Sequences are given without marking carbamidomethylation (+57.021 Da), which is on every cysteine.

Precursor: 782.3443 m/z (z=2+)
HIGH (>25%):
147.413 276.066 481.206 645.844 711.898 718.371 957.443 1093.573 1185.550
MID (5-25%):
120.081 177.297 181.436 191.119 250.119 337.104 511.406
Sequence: AFCDIAEYLSCSK (confidence 90%)
Molecular formula: C67H102N16O23S2 | Monoisotopic mass: 1562.6745 Da | Precursor error: -0.3 ppm | Share of listed intensity explained: 36% | Bonds covered: 3 of 12 | Source protein: vitamin-K-epoxide reductase (warfarin-sensitive) (LOC113498914, A0A7E5W311) | Protein's organism: Trichoplusia ni
Fragment assignments:
120.081	imm. F
191.119	a2
481.206	y4
957.443	y8
1185.550	y10

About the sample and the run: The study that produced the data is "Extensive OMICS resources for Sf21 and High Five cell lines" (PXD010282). The study's record names Spodoptera frugiperda and Trichoplusia ni. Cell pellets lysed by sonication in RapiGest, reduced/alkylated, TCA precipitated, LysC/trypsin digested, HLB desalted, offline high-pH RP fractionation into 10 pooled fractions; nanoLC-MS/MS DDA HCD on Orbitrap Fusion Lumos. Conditions of this sample: strain: High Five; material: cells; extract: tryptic peptides, high pH reversed-phase prefractionated; method: MaxQuant Andromeda peak list, HCD FTMS. The peptides come from proteins digested with trypsin. Where isotope peaks gave a fragment's charge, it was converted to its singly charged m/z.